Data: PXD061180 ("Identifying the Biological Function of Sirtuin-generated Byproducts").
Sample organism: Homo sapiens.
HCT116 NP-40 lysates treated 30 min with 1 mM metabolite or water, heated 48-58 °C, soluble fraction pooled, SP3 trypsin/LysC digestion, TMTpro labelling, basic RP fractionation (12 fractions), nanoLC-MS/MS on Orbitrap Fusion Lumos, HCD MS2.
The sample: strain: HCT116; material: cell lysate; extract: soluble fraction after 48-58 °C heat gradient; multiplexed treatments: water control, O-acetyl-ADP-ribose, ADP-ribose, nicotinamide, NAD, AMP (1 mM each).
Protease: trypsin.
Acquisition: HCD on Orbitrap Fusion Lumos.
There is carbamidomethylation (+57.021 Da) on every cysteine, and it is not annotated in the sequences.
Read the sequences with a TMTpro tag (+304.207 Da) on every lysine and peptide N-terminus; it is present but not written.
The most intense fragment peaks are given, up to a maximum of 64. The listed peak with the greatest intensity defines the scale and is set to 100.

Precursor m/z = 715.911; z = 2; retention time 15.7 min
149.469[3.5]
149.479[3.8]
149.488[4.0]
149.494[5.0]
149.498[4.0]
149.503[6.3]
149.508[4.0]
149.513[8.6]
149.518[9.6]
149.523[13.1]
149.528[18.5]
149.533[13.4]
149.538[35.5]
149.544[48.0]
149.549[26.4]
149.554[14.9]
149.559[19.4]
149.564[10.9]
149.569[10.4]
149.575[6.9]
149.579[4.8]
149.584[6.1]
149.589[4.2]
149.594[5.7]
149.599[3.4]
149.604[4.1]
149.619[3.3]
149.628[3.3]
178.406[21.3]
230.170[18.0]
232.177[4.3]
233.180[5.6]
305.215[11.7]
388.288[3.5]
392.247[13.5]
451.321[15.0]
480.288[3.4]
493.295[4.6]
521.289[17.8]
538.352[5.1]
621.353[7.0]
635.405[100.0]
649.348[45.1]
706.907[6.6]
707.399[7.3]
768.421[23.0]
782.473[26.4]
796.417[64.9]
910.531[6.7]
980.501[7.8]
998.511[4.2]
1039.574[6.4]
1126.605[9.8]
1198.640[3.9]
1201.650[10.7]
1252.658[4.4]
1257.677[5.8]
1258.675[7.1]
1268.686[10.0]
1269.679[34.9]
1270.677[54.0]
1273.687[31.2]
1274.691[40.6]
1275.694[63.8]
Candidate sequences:
1) SEQFPSK, probability 99%
Mods: only the fixed ones
Monoisotopic mass: 1429.8062 Da
Intensity explained: 37%
Bond coverage: 6 of 6
Protein's organism: Homo sapiens
Stretches of unproven order: none
Identified fragments:
149.469[3.5] [?]
149.479[3.8] [?]
149.488[4.0] [?]
149.494[5.0] [?]
149.498[4.0] [?]
149.503[6.3] [?]
149.508[4.0] [?]
149.513[8.6] [?]
149.518[9.6] [?]
149.523[13.1] [?]
149.528[18.5] [?]
149.533[13.4] [?]
149.538[35.5] [?]
149.544[48.0] [?]
149.549[26.4] [?]
149.554[14.9] [?]
149.559[19.4] [?]
149.564[10.9] [?]
149.569[10.4] [?]
149.575[6.9] [?]
149.579[4.8] [?]
149.584[6.1] [?]
149.589[4.2] [?]
149.594[5.7] [?]
149.599[3.4] [?]
149.604[4.1] [?]
149.619[3.3] [?]
149.628[3.3] [?]
178.406[21.3] [?]
230.170[18.0] [?]
232.177[4.3] [?]
233.180[5.6] [?]
305.215[11.7] [cleaved tag]
388.288[3.5] [?]
392.247[13.5] [b1+]
451.321[15.0] [y1+]
480.288[3.4] [?]
493.295[4.6] [a2+]
521.289[17.8] [b2+]
538.352[5.1] [y2+]
621.353[7.0] [a3+]
635.405[100.0] [y3+]
649.348[45.1] [b3+]
706.907[6.6] [parent-H2O++]
707.399[7.3] [parent-NH3++]
768.421[23.0] [a4+]
782.473[26.4] [y4+]
796.417[64.9] [b4+]
910.531[6.7] [y5+]
980.501[7.8] [b6+]
998.511[4.2] [?]
1039.574[6.4] [y6+]
1126.605[9.8] [?]
1198.640[3.9] [?]
1201.650[10.7] [?]
1252.658[4.4] [?]
1257.677[5.8] [?]
1258.675[7.1] [?]
1268.686[10.0] [?]
1269.679[34.9] [?]
1270.677[54.0] [?]
1273.687[31.2] [?]
1274.691[40.6] [?]
1275.694[63.8] [?]